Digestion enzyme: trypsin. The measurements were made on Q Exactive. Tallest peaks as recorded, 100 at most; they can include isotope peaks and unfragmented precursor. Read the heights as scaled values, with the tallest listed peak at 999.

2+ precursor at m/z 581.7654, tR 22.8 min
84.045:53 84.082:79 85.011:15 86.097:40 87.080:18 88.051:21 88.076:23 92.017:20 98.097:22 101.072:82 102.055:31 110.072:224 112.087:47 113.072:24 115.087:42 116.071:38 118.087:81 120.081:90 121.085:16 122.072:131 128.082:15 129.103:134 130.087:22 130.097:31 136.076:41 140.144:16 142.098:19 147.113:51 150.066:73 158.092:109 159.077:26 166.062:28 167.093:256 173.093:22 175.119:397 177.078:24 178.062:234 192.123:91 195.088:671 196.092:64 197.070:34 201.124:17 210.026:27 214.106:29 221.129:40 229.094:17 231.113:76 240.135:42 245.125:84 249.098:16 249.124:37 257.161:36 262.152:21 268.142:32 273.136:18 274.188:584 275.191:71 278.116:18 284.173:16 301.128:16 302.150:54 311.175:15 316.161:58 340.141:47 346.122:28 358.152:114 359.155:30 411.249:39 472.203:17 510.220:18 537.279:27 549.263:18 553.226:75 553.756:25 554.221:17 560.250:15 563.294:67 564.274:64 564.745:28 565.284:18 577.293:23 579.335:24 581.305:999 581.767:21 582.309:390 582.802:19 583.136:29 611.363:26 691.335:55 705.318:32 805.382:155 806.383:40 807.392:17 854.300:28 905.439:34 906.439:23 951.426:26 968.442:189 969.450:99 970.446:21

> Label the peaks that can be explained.
175.119 (y1 +R), 274.188 (y2 +V), 577.293 (y5 +STD), 691.335 (y6 +N), 805.382 (y7 +N), 968.442 (y8 +Y), 195.088 (b2 +GH), 358.152 (b3 +Y), 158.092 (y1-NH3), 257.161 (y2-NH3), 951.426 (y8-NH3), 177.078 (b2-H2O), 340.141 (b3-H2O), 167.093 (a2), 581.767 (parent++), 229.094 (int. NN), 273.136 (int. HY-CO), 278.116 (int. YN), 301.128 (int. HY), 110.072 (immonium H), 112.087 (immonium R-NH3), 136.076 (immonium Y), 196.092 (b2 M+1), 275.191 (y2 M+1), 359.155 (b3 M+1), 806.383 (y7 M+1), 807.392 (y7 M+2), 969.450 (y8 M+1), 970.446 (y8 M+2)

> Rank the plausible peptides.
GHYNNSTDVR
Certainty: 0.99

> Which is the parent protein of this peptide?
Tripeptidyl-peptidase B Serine peptidase MEROPS family S33 (MSMEI_4195, I7G4U3), residues 369 to 378.